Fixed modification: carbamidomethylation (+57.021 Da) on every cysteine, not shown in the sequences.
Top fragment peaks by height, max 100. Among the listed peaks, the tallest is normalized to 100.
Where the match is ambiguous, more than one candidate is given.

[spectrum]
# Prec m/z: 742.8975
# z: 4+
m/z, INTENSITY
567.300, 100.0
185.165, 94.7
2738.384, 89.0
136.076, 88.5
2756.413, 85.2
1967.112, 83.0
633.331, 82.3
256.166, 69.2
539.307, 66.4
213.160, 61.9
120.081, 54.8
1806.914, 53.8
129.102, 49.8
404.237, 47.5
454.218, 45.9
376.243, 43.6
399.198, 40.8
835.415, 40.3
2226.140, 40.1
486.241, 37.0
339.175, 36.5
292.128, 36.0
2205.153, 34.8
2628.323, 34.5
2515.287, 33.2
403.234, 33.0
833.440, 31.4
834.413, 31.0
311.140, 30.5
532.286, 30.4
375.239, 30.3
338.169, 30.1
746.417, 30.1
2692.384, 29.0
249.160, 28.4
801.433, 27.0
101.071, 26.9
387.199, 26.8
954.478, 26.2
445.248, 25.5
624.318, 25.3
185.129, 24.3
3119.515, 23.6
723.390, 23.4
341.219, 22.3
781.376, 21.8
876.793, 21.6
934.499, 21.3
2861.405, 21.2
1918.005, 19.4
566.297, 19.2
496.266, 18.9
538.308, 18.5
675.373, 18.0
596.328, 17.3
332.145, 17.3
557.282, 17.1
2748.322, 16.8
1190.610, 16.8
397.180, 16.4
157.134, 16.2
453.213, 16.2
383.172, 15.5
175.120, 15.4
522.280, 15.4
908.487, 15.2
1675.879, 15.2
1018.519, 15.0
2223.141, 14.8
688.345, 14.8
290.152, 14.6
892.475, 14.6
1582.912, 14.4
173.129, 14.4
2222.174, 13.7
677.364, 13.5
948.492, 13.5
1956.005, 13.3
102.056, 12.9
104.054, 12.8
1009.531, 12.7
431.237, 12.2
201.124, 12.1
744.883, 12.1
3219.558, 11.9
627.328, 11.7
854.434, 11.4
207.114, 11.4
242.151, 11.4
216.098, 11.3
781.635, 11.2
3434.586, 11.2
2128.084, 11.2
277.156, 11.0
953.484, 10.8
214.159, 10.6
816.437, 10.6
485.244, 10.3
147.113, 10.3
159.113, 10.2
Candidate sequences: {"LVQLADM[+15.9949]LLNHNRNVTSVTSLTTQQR": "high, 90%"}
Mods: oxidation on M7
Calculated mass: 2967.5560 Da
Explained intensity: 29%
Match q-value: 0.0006
Residues the ladder does not order: L1-V2, A5-L9, N10-V18
Marked peaks:
185.165  a2
2738.384  y24-H2O
2756.413  y24
633.331  y5
213.160  b2
2205.153  b20-H2O
2628.323  y23
2515.287  y22
833.440  y7
532.286  y4
746.417  y6
101.071  Imm-Q
624.318  b11-NH3++
341.219  b3
876.793  y23+++
934.499  y8
1918.005  b17-H2O
175.120  y1
2223.141  b20
1956.005  y17
104.054  Imm-M
1009.531  b18-NH3++
431.237  y3

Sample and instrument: Species listed for the study: Homo sapiens and Mus musculus. Experimental condition: method: HCD, Orbitrap MS/MS peak list (MaxQuant). The protease here was trypsin. Processing: isotope clusters collapsed and converted to charge 1; other peaks left as measured.